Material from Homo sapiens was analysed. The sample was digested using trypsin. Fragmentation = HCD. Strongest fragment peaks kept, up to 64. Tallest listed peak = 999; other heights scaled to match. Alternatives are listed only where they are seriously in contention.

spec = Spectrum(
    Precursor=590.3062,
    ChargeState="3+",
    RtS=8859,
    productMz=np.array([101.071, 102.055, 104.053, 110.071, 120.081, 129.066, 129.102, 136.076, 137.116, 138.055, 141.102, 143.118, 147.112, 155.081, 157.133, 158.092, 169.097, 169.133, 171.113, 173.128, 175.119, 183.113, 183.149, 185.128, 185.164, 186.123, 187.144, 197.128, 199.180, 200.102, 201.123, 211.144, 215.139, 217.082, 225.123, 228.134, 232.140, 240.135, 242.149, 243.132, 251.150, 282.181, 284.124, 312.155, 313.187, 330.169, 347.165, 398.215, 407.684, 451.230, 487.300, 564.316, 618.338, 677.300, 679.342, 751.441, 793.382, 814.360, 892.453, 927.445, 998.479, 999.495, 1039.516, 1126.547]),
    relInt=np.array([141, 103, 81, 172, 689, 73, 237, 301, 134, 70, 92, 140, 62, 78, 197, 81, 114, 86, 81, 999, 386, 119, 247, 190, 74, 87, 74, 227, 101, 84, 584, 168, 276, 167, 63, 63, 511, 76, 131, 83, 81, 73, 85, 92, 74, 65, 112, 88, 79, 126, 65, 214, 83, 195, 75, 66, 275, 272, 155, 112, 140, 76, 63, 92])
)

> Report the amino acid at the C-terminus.
Arginine, i.e. R.

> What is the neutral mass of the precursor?
In daltons, 1767.897, from (m/z − 1.00728) × 3.

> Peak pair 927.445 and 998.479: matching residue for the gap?
The distance between the peaks is 71.034, which fits the residue mass of alanine (A), 71.037.

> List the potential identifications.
{"SLLSEIQALHAQMN(+0.98)GR": "99%"}

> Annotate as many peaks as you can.
  101.071 imm(Q)
  102.055 imm(E)
  104.053 imm(M)
  110.071 imm(H)
  158.092 y1-NH3
  173.128 a2
  175.119 y1
  183.113 b2-H2O
  201.123 b2
  232.140 y2
  313.187 internal-IQA
  347.165 y3
  407.684 y7²⁺
  677.300 y6
  814.360 y7
  927.445 y8
  998.479 y9
  1126.547 y10

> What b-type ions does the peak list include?
b2.